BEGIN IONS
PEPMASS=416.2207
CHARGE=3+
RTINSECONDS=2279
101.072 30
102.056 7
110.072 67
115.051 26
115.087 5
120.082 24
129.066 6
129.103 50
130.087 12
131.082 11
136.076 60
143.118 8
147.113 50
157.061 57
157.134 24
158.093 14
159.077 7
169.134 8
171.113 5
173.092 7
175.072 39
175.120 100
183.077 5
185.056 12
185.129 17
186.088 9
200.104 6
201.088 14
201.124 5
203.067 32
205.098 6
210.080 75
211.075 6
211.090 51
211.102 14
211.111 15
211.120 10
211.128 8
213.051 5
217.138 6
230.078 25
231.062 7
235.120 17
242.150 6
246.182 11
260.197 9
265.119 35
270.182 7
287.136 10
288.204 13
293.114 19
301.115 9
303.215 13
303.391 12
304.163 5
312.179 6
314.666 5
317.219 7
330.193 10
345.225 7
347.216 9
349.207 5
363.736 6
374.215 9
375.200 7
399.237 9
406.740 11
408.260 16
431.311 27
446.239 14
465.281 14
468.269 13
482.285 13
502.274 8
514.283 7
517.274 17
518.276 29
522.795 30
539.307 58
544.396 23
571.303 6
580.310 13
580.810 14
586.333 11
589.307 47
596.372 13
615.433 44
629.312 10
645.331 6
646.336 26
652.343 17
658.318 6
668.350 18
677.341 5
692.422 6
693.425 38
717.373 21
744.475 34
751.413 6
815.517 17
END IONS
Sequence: SDDNAEALKKR
Assignment confidence: 0.99
Modified residues: none; Elemental formula: C50H87N17O20; Precursor mass error: +7.2 ppm; Intensity explained: 26%; Bonds covered: 10 of 10; Organism: Drosophila melanogaster
Peaks accounted for: 175.120 y1, 615.433 y5, 175.072 a2, 744.475 y6, 203.067 b2, 522.795 y9++, 431.311 y3, 544.396 y4, 815.517 y7, 408.260 y7++, 465.281 y8++, 158.093 y1-NH3, 580.810 y10++ iso1, 303.215 y2, 580.310 y10++, 185.056 b2-H2O, 301.115 int(DNA), 102.056 Imm-E, 514.283 y9-NH3++, 571.303 y10-H2O++, 363.736 y6-H2O++
Looks chimeric with: AGISQQAR (2+, m/z 415.73): 129.066 b2, 242.150 b3, 374.215 y3, 502.274 y4, 589.307 y5

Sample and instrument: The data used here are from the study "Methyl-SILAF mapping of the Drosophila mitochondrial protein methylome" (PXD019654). The sample under study is from Drosophila melanogaster. Larvae grown on holidic food with light or isotope-labelled serine; total larval proteins reduced, alkylated, trypsin-digested, desalted on C18; LC-MS/MS on Q Exactive HF. Proteolytic enzyme: trypsin. Fragmentation = HCD.